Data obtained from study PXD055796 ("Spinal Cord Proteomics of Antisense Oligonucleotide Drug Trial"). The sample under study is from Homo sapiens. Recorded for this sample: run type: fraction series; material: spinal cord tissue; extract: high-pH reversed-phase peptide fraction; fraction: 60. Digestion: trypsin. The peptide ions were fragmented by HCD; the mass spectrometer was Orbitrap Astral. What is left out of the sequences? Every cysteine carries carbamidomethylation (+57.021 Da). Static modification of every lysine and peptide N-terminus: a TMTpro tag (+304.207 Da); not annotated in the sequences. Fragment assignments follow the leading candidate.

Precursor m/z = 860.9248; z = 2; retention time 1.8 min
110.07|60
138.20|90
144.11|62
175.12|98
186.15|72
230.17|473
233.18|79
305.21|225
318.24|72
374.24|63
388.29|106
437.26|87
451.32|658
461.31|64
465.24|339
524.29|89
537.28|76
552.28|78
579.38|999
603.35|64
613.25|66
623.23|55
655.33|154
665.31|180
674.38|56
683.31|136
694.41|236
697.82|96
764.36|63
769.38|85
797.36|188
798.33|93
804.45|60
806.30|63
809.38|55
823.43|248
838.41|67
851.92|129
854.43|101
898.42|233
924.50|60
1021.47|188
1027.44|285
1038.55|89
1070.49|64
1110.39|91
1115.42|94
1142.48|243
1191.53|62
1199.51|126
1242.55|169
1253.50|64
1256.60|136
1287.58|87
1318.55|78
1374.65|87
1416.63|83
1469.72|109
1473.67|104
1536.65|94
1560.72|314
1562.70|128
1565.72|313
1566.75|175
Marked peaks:
451.32 → y1
579.38 → y3
694.41 → y4
823.43 → y5
924.50 → y6
1038.55 → y7
1256.60 → y9
465.24 → b1
552.28 → b2
683.31 → b3
797.36 → b4
898.42 → b5
1027.44 → b6
1142.48 → b7
1199.51 → b8
665.31 → b3-H2O
1253.50 → b9-NH3
437.26 → a1
524.29 → a2
655.33 → a3
851.92 → parent-H2O(2+)
305.21 → whole tag
Top candidate: CSMNTEDGAK (99%)
Theoretical neutral mass: 1719.8417 Da; Intensity explained: 53%; Cleavages seen: 9 of 9; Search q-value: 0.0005; Measured neutral mass: 1719.835 Da; Residues whose order the peaks leave open: none